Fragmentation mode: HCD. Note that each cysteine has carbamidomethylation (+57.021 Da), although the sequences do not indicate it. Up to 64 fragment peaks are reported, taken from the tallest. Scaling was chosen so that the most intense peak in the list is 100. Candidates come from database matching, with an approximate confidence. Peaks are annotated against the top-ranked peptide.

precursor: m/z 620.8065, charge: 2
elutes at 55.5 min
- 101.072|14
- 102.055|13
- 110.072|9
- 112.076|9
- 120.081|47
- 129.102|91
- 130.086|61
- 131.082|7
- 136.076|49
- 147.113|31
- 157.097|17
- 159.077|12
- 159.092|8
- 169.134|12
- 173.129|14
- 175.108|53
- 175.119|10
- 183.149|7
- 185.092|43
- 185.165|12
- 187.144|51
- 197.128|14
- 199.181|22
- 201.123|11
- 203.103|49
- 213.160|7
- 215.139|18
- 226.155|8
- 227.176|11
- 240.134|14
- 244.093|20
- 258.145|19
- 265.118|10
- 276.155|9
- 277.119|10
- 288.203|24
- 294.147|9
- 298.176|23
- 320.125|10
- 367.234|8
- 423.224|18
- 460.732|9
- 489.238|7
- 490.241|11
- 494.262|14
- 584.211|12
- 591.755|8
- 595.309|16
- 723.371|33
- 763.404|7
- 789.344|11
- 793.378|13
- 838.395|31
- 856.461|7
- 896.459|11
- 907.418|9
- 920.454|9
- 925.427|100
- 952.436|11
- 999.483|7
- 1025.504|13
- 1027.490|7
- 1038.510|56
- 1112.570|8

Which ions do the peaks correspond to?
- 147.113: y1+
- 276.155: y2+
- 423.224: y3+
- 494.262: y4+
- 595.309: y5+
- 723.371: y7+
- 838.395: y8+
- 925.427: y9+
- 1038.510: y10+
- 203.103: b2+
- 129.102: y1-H2O+
- 130.086: y1-NH3+
- 258.145: y2-H2O+
- 907.418: y9-H2O+
- 185.092: b2-H2O+
- 298.176: b3-H2O+
- 175.108: a2+
- 173.129: int. LS-CO
- 187.144: int. TL-CO
- 197.128: int. TL-H2O
- 201.123: int. LS
- 215.139: int. TL
- 244.093: int. DGA
- 277.119: int. FE
- 102.055: imm E
- 120.081: imm F

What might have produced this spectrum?
TTLSDGATAFEK, secure, 99%

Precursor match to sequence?
Against the calculated m/z of 620.8064, the error is +0.1 ppm.